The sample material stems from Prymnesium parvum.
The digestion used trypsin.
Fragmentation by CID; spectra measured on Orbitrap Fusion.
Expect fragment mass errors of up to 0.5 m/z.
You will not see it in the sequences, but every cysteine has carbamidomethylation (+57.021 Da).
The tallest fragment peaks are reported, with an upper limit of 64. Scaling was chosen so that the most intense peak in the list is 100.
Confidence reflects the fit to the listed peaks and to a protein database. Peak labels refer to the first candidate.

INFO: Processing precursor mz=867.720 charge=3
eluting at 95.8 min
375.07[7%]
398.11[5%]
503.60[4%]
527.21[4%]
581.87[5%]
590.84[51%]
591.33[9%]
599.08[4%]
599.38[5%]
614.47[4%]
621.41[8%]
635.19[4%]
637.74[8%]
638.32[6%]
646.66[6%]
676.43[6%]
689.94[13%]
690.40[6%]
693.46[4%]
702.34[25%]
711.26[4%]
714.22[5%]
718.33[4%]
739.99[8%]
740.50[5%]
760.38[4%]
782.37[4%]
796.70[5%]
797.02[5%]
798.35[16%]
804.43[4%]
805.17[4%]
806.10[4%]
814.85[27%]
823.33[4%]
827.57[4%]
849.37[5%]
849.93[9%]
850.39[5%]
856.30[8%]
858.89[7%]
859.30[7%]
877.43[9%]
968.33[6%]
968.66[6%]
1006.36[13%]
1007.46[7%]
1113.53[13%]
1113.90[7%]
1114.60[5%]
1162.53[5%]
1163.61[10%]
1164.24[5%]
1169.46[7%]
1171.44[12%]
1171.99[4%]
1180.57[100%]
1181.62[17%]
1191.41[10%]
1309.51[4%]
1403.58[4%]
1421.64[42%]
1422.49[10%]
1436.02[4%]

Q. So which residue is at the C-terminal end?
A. K = lysine.

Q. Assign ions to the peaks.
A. {"375.07": "y3", "590.84": "y10(2+)", "599.38": "b5", "702.34": "b12-18(2+)", "711.26": "b12(2+)", "714.22": "b6", "782.37": "y6", "798.35": "y14(2+)", "859.30": "b7-18", "877.43": "b7", "968.33": "y8", "1006.36": "b8", "1007.46": "b8 M+1", "1113.90": "b19(2+)", "1162.53": "y10-18", "1171.44": "y20-18(2+)", "1180.57": "y10", "1181.62": "y10 M+1", "1191.41": "b10", "1309.51": "y11", "1403.58": "b12-18", "1421.64": "b12", "1422.49": "b12 M+1"}

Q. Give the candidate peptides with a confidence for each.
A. {"LQLDEDYEGQTEPDGEM(+15.99)FLVEK": "secure, 99%"}

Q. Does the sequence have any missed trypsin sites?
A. No missed cleavages.

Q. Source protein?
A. Large ribosomal subunit protein uL18 C-terminal eukaryotes domain-containing protein (AB1Y20_023237, A0AB34JFM4), residues 113 to 134.